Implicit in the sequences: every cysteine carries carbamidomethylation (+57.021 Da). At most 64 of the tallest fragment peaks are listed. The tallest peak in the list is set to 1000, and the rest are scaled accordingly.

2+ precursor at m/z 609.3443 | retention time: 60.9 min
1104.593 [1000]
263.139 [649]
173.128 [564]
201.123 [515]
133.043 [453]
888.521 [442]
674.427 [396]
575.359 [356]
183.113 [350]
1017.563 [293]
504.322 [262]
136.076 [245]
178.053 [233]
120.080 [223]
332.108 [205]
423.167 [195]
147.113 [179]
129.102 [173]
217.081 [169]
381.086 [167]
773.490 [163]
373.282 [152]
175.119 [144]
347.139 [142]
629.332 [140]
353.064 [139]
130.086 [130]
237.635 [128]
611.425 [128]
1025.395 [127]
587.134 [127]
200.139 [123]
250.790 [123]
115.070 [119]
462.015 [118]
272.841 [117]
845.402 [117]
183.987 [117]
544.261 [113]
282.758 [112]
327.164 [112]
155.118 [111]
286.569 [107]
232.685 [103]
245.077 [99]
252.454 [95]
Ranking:
1. ISEDVVAMLLK	99%
Mods: none | Calculated monoisotopic mass: 1216.6737 Da | Matched intensity: 55% | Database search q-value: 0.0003 | Observed mass: 1216.674 Da
Peak annotations:
- 147.113: y1
- 373.282: y3
- 504.322: y4
- 575.359: y5
- 674.427: y6
- 773.490: y7
- 888.521: y8
- 1017.563: y9
- 1104.593: y10
- 201.123: b2
- 544.261: b5
- 845.402: b8
- 129.102: y1-H2O
- 130.086: y1-NH3
- 183.113: b2-H2O
- 173.128: a2
- 217.081: SE internal
- 245.077: ED internal
- 332.108: SED internal

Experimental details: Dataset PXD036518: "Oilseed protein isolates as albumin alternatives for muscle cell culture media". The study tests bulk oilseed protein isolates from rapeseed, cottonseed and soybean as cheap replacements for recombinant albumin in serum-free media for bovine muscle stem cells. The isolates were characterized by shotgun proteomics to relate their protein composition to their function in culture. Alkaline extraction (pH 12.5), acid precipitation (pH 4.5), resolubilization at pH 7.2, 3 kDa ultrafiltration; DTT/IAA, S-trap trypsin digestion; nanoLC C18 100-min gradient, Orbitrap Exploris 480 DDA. Sample conditions: organism: Brassica napus; material: rapeseed protein isolate; extract: alkaline extraction, acid precipitation, soluble at pH 7.2, ultrafiltration 3 kDa. Digestion protease: trypsin. Mass spectrometer Orbitrap Exploris 480, fragmentation HCD.